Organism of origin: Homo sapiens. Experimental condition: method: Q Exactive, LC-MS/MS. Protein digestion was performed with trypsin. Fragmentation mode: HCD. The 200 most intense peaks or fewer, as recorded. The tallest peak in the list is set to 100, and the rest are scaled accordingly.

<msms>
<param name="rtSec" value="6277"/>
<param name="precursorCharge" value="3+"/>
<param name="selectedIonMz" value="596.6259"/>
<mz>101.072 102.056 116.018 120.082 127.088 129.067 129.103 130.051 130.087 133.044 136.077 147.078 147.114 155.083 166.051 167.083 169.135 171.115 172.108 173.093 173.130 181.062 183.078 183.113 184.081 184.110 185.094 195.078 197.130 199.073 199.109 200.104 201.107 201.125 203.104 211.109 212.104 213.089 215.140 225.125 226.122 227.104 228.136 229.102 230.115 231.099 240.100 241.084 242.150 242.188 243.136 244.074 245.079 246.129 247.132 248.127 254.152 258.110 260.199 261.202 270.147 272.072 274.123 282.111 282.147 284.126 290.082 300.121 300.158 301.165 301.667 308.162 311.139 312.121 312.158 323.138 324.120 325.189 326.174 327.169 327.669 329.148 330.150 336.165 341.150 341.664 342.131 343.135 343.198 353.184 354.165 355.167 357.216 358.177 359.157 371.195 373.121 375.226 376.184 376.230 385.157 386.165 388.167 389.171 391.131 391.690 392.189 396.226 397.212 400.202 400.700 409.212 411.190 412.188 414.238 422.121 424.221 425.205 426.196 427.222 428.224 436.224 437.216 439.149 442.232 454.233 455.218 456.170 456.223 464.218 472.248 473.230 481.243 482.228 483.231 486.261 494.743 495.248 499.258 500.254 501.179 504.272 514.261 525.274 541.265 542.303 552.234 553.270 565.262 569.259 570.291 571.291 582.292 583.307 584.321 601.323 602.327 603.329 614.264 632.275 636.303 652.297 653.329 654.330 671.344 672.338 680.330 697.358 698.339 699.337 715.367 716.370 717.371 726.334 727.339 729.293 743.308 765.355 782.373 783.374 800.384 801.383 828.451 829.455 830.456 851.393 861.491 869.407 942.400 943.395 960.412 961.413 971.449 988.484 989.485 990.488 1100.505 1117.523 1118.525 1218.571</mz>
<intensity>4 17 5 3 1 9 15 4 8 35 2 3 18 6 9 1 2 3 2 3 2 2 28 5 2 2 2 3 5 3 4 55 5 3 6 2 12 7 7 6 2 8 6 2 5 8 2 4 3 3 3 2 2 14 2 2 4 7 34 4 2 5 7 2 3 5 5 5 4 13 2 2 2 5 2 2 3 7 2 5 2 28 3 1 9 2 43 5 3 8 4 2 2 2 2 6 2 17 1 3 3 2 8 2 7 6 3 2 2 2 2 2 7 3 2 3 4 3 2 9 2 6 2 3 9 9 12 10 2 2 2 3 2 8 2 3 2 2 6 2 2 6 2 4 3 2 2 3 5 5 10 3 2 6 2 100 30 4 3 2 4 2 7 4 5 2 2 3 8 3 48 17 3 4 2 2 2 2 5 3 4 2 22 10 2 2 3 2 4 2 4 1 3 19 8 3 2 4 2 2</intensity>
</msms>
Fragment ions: 147.114 -> y1, 260.199 -> y2, 375.226 -> y3, 504.272 -> y4, 601.323 -> y5, 301.165 -> y5^2, 715.367 -> y6, 828.451 -> y7, 988.484 -> y8, 494.743 -> y8^2, 1117.523 -> y9, 1218.571 -> y10, 200.104 -> b2, 329.148 -> b3, 442.232 -> b4, 499.258 -> b5, 570.291 -> b6, 671.344 -> b7, 800.384 -> b8, 960.412 -> b9, 129.103 -> y1-18, 130.087 -> y1-17, 242.188 -> y2-18, 357.216 -> y3-18, 486.261 -> y4-18, 583.307 -> y5-18, 697.358 -> y6-18, 698.339 -> y6-17, 971.449 -> y8-17, 1100.505 -> y9-17, 636.303 -> y11-18^2, 183.078 -> b2-17, 311.139 -> b3-18, 312.121 -> b3-17, 424.221 -> b4-18, 425.205 -> b4-17, 481.243 -> b5-18, 482.228 -> b5-17, 553.270 -> b6-17, 653.329 -> b7-18, 782.373 -> b8-18, 942.400 -> b9-18, 172.108 -> a2, 414.238 -> a4, 129.067 -> internal GA, 155.083 -> internal AT-18, 171.115 -> internal LG, 173.093 -> internal AT, 184.110 -> internal NP-28, 199.109 -> internal PQ(deam)-28, 203.104 -> internal TE-28, 212.104 -> internal NP, 213.089 -> internal TE-18, 215.140 -> internal EL-28, 225.125 -> internal EL-18, 227.104 -> internal PQ(deam), 228.136 -> internal LN, 230.115 -> internal GAT, 231.099 -> internal TE, 240.100 -> internal QE-18, 242.150 -> internal LGA, 243.136 -> internal EL, 245.079 -> internal Q(deam)D, 246.129 -> internal C(cam)L-28, 258.110 -> internal QE, 272.072 -> internal EC(cam)-18, 274.123 -> internal C(cam)L, 282.147 -> internal ELG-18, 290.082 -> internal EC(cam), 300.158 -> internal ELG, 325.189 -> internal LNP, 341.150 -> internal NPQ(deam), 342.131 -> internal PQ(deam)D, 343.198 -> internal LGAT, 353.184 -> internal QEL-18, 359.157 -> internal GATE, 371.195 -> internal QEL, 373.121 -> internal TEC(cam)-18, 388.167 -> internal C(cam)LN, 391.131 -> internal TEC(cam), 454.233 -> internal LNPQ(deam), 455.218 -> internal PQ(deam)DL, 101.072 -> imm. Q, 102.056 -> imm. E, 133.044 -> imm. C(cam), 184.081 -> b2-17 iso1, 201.107 -> b2 iso1, 247.132 -> internal C(cam)L-28 iso1, 261.202 -> y2 iso1, 301.667 -> y5^2 iso1, 330.150 -> b3 iso1, 343.135 -> internal PQ(deam)D iso1, 376.230 -> y3 iso1, 389.171 -> internal C(cam)LN iso1, 456.223 -> internal PQ(deam)DL iso1, 483.231 -> b5-17 iso1, 495.248 -> y8^2 iso1, 571.291 -> b6 iso1, 602.327 -> y5 iso1, 603.329 -> y5 iso2, 654.330 -> b7-18 iso1, 699.337 -> y6-17 iso1, 716.370 -> y6 iso1, 717.371 -> y6 iso2, 783.374 -> b8-18 iso1, 801.383 -> b8 iso1, 829.455 -> y7 iso1, 830.456 -> y7 iso2, 943.395 -> b9-18 iso1, 961.413 -> b9 iso1, 989.485 -> y8 iso1, 990.488 -> y8 iso2, 1118.525 -> y9 iso1
Best match: AQELGATEC(cam)LNPQ(deam)DLK
Confidence: confident
Modifications: carbamidomethylation on C9 and deamidation on Q13; Calculated monoisotopic mass: 1786.8407 Da; Cleavages seen: 14 of 15; From protein: Alcohol dehydrogenase 6 (ADH6, P28332); Measured neutral mass: 1786.856 Da; Order taken from the database: A1-Q2